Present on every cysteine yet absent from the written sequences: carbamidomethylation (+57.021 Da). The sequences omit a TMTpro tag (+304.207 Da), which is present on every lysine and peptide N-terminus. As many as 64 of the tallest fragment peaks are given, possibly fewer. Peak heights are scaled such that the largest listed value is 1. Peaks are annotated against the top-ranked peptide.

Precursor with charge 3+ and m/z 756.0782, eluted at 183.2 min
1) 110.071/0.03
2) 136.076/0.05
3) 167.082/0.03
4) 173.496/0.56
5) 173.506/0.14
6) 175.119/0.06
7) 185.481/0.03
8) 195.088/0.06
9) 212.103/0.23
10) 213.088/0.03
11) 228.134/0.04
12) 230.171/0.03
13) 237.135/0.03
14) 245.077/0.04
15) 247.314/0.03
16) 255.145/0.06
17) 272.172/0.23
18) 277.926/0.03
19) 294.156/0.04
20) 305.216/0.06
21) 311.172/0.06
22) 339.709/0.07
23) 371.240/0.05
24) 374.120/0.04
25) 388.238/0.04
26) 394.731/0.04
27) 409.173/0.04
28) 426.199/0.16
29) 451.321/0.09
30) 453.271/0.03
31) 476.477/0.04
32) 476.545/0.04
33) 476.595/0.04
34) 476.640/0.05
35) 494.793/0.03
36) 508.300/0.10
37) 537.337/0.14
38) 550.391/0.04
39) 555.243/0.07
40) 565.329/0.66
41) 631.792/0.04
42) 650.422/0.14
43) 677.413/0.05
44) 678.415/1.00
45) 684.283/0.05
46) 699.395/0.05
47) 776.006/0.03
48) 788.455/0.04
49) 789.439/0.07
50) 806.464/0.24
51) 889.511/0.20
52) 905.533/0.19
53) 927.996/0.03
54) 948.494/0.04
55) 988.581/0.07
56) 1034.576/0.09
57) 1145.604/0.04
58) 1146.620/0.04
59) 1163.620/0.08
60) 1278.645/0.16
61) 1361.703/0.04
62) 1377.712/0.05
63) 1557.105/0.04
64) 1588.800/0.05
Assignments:
ion	m/z
y1 +R	175.119
y2 +P	272.172
y3 +V	371.240
y4 +H	508.300
y6 2+ +IG	339.709
y7 +Q	806.464
y8 +V	905.533
y8 2+	453.271
y9 +E	1034.576
y10 +E	1163.620
y11 +D	1278.645
y12 +V	1377.712
b2 +PY	565.329
b3 +L	678.415
b5 +PN	889.511
b6 +V	988.581
b9 +DEE	1361.703
b14 2+	948.494
y2-NH3	255.145
y7-NH3	789.439
y10-H2O	1145.604
a2	537.337
a3	650.422
internal-GH	195.088
internal-PN	212.103
internal-VQ	228.134
internal-HV	237.135
internal-DE	245.077
internal-GHV	294.156
internal-PNV	311.172
internal-DEE	374.120
internal-PNVD	426.199
internal-PNVDE	555.243
internal-PNVDEE	684.283
Imm-H	110.071
Imm-Y	136.076
intact tag	305.216
Peptide: PYLPNVDEEVQIGHVPR (near certain, 98%)
Formula: C96[13C]7H161N25[15N]2O30; Precursor mass error: +2.2 ppm; Explained intensity: 74%; Bonds covered: 13 of 16; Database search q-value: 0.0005; Protein match: Fibronectin (Fn1, P11276); Observed mass: 2265.213 Da; Order not shown by the fragments: P1-Y2, P4-N5, I12-G13

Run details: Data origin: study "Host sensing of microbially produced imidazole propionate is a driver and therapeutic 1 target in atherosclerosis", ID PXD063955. Sample: Mus musculus. Cells lysed in 2% SDS/TCEP buffer with protease and phosphatase inhibitors, boiled, clarified; protein digested and analysed by LC-MS/MS on an Orbitrap Fusion, likely isobaric-labelled multiplexes with peptide fractions. The digest was prepared with trypsin. Acquisition: HCD on Orbitrap Fusion.